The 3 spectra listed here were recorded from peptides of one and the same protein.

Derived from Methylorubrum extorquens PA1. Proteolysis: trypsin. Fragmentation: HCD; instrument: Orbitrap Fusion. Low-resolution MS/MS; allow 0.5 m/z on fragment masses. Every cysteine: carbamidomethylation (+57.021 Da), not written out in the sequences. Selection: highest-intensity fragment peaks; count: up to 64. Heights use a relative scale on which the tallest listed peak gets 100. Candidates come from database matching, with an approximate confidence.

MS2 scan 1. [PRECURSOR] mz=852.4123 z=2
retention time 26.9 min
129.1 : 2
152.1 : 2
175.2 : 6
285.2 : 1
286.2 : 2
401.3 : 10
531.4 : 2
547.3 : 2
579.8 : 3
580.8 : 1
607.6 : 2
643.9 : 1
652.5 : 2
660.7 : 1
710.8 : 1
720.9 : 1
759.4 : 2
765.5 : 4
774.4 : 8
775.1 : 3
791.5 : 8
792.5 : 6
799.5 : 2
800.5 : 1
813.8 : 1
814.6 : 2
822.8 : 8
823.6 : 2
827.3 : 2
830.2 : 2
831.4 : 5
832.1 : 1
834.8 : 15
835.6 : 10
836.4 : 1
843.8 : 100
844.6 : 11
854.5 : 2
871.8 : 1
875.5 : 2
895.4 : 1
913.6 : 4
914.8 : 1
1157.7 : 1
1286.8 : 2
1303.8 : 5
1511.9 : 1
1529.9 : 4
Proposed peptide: REDQRIDMEQVER
Posterior probability: 99%
Peak identities: 175.2 is y1; 401.3 is b3; 531.4 is y4; 774.4 is y12++ or y6-NH3; 791.5 is y6; 843.8 is p-H2O++; 913.6 is b7; 914.8 is b7 iso1; 1303.8 is y10

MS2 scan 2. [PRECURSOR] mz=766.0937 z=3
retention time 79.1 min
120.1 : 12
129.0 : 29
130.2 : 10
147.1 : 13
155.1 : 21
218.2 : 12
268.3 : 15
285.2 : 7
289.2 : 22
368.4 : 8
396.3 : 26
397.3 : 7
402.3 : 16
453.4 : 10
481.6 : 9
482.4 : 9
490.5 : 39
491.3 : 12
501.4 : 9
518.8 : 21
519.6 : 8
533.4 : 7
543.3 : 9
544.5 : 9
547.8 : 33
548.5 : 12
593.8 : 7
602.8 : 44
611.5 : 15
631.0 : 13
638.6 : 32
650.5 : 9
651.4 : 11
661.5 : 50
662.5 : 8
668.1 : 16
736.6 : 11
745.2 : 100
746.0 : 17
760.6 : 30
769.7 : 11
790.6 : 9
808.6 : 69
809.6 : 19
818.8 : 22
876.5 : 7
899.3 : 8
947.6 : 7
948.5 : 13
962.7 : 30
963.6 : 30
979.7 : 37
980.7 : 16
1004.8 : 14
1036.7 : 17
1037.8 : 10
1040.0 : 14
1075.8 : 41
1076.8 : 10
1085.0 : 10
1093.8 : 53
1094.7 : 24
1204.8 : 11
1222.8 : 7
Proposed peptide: KFNSAIFPGLQGGPLMHVIAAK
Posterior probability: 99%
Peak identities: 120.1 is Imm-F; 218.2 is y2; 289.2 is y3; 453.4 is b8++; 490.5 is y9++; 501.4 is y5; 548.5 is b5; 602.8 is b11++; 611.5 is y12++; 631.0 is b12++; 638.6 is y6; 650.5 is b13-H2O++; 661.5 is b6; 662.5 is b6 iso1; 668.1 is y13++; 745.2 is y15++; 760.6 is p-H2O+++; 769.7 is y7; 790.6 is b7-H2O; 808.6 is b7; 809.6 is b7 iso1; 818.8 is y16++; 962.7 is b9; 979.7 is y9; 980.7 is y9 iso1; 1004.8 is b19++; 1036.7 is y10; 1037.8 is y10 iso1; 1075.8 is b21++ or b10; 1085.0 is y21++; 1093.8 is y11; 1094.7 is y11 iso1; 1204.8 is y12-NH3

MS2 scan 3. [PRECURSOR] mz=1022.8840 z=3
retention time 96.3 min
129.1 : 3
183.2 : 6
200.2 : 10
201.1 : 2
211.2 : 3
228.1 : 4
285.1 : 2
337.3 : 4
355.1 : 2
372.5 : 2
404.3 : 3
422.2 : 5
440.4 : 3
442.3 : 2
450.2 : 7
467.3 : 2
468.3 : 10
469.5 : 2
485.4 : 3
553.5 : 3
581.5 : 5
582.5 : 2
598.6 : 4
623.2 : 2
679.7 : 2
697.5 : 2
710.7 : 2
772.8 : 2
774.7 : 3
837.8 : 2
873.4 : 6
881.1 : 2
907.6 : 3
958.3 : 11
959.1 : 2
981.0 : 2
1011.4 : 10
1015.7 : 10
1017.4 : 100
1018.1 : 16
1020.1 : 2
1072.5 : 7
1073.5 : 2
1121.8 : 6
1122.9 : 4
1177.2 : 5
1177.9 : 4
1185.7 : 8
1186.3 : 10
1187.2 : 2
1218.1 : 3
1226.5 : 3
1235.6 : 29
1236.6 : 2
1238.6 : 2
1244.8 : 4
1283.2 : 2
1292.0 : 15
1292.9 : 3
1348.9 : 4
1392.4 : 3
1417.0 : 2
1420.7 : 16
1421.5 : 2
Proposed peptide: QVGSLIVQVLDGIAEKGDGGDAAVEAAVKEK
Posterior probability: 99%
Peak identities: 129.1 is y1-H2O; 200.2 is a2; 211.2 is b2-NH3; 228.1 is b2; 404.3 is y3; 468.3 is b5-NH3; 598.6 is b6; 697.5 is b7; 907.6 is b9-NH3; 958.3 is y20++; 1015.7 is y10 or y21++; 1017.4 is p-H2O+++; 1121.8 is y23++; 1185.7 is y24++; 1235.6 is y25++; 1244.8 is y13; 1292.0 is y26++; 1420.7 is y29++

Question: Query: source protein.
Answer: Serine hydroxymethyltransferase (glyA, A9VYW6).

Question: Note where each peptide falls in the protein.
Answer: REDQRIDMEQVER (161-173), KFNSAIFPGLQGGPLMHVIAAK (262-283), QVGSLIVQVLDGIAEKGDGGDAAVEAAVKEK (392-422).

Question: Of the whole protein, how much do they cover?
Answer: covered=66; length=434 residues; coverage=15%